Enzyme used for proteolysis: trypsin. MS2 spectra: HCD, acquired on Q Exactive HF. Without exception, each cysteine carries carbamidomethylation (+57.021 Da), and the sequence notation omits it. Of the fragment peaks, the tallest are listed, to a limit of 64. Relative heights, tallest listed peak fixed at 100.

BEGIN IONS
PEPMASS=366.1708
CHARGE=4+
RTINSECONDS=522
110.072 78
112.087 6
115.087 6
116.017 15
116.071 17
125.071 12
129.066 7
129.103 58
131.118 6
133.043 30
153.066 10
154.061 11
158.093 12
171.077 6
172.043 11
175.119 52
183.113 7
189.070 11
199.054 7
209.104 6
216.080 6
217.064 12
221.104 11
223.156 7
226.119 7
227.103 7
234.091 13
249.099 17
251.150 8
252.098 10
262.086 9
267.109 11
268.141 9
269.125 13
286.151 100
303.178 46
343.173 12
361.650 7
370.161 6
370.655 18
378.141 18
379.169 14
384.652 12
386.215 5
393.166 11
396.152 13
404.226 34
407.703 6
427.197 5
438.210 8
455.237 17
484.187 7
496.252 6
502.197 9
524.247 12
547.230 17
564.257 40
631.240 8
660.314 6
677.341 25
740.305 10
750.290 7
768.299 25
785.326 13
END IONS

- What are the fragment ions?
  {"175.119": "y1", "303.178": "y2", "404.226": "y3", "564.257": "y4", "677.341": "y5", "407.703": "y6^2+", "262.086": "b2", "785.326": "b6", "393.166": "b6^2+", "158.093": "y1-17", "286.151": "y2-17", "386.215": "y3-18", "547.230": "y4-17", "660.314": "y5-17", "502.197": "b4-17", "631.240": "b5-17", "768.299": "b6-17", "384.652": "b6-17^2+", "133.043": "a1", "234.091": "a2", "223.156": "int(HL-28)", "249.099": "int(EH-18)", "251.150": "int(HL)", "267.109": "int(EH)", "378.141": "int(EEH-18)", "396.152": "int(EEH)", "524.247": "int(KEEH)", "110.072": "immonium H", "112.087": "immonium R-17"}

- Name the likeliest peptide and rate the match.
  CTKEEHLCTQR
Match probability: 99%

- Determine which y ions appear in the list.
  y1, y2, y3, y4, y5 and y6.

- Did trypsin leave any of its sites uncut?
  Cleavage did not occur after K3; the total is 1.